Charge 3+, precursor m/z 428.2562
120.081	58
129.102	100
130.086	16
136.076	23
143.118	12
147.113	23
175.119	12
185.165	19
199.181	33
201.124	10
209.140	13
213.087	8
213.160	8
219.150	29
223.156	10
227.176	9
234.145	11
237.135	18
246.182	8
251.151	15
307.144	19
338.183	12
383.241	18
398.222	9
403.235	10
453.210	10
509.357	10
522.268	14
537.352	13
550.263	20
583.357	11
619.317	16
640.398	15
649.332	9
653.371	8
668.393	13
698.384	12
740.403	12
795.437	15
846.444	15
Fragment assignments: {"147.113": "y1 +K", "246.182": "y2 +V", "383.241": "y3 +H", "583.357": "y5 +SL", "698.384": "y6 +D", "795.437": "y7 +P", "398.222": "y7++", "129.102": "y1-H2O", "130.086": "y1-NH3", "338.183": "int. SLH", "453.210": "int. DSLH", "550.263": "int. PDSLH", "649.332": "int. PDSLHV", "120.081": "Imm-F"}
Best candidate: IKFVPDSLHVK
How sure: 0.99
Competing matches: nothing close
Modifications: none; Formula: C61H99N15O15; Calculated mass: 1281.7445 Da; Precursor mass error: +1.8 ppm; Matched intensity: 46%; Bond coverage: 6 of 10; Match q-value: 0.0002; Protein: Large ribosomal subunit protein uL24 (rplX, Q8RIG6); Residues: 6-16; Taxon: Fusobacterium nucleatum; Stretches of unproven order: I1-V4, S7-L8

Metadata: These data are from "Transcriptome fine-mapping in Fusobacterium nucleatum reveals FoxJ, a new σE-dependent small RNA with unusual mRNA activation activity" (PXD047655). The sample material stems from Fusobacterium nucleatum subsp. nucleatum ATCC 23726. Conditions of this sample: strain: ATCC 23726; material: cells; genome: NZ_CP028109.1. Digestion was done with trypsin. Data were collected with HCD fragmentation on Orbitrap Fusion.